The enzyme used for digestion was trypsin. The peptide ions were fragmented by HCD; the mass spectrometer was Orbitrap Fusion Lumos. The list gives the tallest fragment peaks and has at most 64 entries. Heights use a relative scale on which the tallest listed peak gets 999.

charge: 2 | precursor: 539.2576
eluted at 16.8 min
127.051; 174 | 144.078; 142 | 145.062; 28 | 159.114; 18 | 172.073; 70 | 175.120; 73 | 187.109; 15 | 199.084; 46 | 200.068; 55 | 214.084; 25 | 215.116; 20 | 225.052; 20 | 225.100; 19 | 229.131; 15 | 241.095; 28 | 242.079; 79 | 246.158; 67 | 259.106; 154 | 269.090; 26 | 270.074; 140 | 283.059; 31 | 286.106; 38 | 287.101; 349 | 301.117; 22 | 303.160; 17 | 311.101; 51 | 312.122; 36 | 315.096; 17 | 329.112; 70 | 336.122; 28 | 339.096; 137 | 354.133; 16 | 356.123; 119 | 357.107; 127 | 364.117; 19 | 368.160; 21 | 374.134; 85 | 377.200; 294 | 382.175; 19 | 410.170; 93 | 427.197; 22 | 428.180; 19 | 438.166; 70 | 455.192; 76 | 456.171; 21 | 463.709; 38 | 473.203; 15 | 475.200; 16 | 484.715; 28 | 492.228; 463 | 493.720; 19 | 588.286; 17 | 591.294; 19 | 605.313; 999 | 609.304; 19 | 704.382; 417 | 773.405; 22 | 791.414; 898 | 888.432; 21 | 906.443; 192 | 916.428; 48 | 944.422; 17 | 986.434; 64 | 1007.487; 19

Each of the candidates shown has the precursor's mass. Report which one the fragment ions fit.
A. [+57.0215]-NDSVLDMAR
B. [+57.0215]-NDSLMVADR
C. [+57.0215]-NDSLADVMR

A
Matched b and y fragment ions: 13 for A, 8 for B and 8 for C.

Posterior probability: 0.85
Explained peaks:
175.120 → y1
246.158 → y2
377.200 → y3
492.228 → y4
605.313 → y5
303.160 → y5^2
704.382 → y6
791.414 → y7
906.443 → y8
172.073 → b1
287.101 → b2
374.134 → b3
473.203 → b4
229.131 → y2-NH3
475.200 → y4-NH3
588.286 → y5-NH3
773.405 → y7-H2O
888.432 → y8-H2O
269.090 → b2-H2O
270.074 → b2-NH3
356.123 → b3-H2O
357.107 → b3-NH3
455.192 → b4-H2O
456.171 → b4-NH3
144.078 → a1
259.106 → a2
159.114 → internal SV-CO
187.109 → internal SV